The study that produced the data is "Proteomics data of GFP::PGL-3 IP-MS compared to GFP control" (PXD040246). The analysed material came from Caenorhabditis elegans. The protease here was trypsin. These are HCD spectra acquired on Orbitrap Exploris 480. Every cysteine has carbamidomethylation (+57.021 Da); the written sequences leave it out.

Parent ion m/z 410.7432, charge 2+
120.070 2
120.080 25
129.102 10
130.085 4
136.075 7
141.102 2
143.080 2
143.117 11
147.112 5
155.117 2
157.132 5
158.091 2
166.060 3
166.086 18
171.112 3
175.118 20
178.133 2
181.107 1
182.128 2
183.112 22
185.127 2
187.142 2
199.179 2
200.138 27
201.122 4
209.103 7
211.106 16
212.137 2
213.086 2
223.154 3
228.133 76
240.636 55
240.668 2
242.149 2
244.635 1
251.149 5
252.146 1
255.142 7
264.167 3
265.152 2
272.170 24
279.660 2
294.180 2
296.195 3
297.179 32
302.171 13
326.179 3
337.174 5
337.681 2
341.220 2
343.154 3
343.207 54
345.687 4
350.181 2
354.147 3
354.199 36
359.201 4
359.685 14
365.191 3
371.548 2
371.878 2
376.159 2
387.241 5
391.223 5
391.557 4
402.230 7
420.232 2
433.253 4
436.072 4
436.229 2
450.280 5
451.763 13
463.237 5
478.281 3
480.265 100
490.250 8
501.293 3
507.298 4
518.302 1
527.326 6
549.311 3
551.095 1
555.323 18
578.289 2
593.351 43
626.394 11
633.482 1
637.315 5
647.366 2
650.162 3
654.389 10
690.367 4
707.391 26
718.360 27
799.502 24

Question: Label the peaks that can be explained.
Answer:
mz,ion
480.265,y4
228.133,b2
240.636,y4++
343.207,y3
593.351,y5
354.199,y6++
297.179,y5++
200.138,a2
707.391,y6
272.170,y2
175.118,y1
211.106,b2-NH3
255.142,y2-NH3
402.230,parent-NH3++
209.103,internal HA
251.149,internal IH
463.237,y4-NH3
690.367,y6-NH3
345.687,y6-NH3++
549.311,b5
326.179,y3-NH3
365.191,internal NIH
223.154,internal IH-CO
341.220,b3
436.229,internal NIHA
158.091,y1-NH3
181.107,internal HA-CO

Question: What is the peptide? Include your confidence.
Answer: {"LNIHAPR": 0.99}

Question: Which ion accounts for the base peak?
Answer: What appears at m/z 480.265 is y4, namely the last 4 residues (HAPR), charge 1+.

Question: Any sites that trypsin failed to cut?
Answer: None.

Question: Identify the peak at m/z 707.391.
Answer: For m/z 707.391, the assignment is y6: the last 6 residues (NIHAPR), charge 1+.

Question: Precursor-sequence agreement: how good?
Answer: That is an error of +0.4 ppm, since the calculated m/z is 410.7430.